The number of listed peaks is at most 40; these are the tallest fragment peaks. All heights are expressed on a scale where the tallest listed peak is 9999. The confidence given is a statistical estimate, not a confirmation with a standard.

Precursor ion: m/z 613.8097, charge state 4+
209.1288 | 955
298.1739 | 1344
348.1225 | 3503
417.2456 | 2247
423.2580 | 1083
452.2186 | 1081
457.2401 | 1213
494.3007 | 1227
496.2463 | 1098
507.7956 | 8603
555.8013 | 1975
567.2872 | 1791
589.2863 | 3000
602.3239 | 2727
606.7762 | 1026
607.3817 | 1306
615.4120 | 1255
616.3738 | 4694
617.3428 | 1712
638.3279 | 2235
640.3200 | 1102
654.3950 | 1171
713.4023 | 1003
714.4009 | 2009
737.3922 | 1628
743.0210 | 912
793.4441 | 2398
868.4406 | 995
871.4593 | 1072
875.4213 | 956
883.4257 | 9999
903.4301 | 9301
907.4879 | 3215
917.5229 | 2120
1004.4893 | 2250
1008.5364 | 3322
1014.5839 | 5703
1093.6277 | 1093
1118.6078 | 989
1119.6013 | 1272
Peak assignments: y3 at 417.2456, y3++ at 209.1288, y15++ at 883.4257, y15+++ at 589.2863, y17++ at 1004.4893, b12-H2O++ at 638.3279, SME internal at 348.1225
Putative peptide: LLSMEIPAHVSDNLRDEDIER - 0.60
Measured neutral mass: 2451.210 Da

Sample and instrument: The sample was obtained from Arabidopsis thaliana. Experimental condition: extract: IgG bead affinity purification, in-gel tryptic digest. Protease for the digest: trypsin. What were the spectra measured on? maXis.